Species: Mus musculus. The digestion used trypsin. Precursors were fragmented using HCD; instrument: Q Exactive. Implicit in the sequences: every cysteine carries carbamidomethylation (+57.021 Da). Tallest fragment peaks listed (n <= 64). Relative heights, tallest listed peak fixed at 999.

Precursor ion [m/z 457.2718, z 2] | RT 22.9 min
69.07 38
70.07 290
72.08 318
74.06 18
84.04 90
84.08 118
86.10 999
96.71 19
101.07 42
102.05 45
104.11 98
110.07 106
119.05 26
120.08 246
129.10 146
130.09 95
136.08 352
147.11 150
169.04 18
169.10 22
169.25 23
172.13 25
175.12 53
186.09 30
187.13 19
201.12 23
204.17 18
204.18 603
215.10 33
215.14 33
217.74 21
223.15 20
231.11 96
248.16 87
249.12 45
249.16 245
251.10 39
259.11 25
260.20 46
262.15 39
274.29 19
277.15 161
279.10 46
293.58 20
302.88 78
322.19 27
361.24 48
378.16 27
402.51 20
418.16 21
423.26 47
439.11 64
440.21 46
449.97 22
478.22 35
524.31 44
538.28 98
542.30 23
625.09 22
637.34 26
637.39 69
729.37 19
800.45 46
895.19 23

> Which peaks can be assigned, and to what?
147.11 = y1, 248.16 = y2, 361.24 = y3, 524.31 = y4, 637.39 = y5, 800.45 = y6, 277.15 = b2, 129.10 = y1-H2O, 130.09 = y1-NH3, 249.16 = a2, 440.21 = int YLY, 74.06 = Imm-T, 84.08 = Imm-K-NH3, 86.10 = Imm-L/I, 136.08 = Imm-Y

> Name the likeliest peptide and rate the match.
IYLYLTK [near certain]

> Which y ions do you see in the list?
y1, y2, y3, y4, y5 and y6.

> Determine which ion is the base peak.
The peak at m/z 86.10 is assigned to Imm-L/I, which represents the immonium ion of leucine or isoleucine.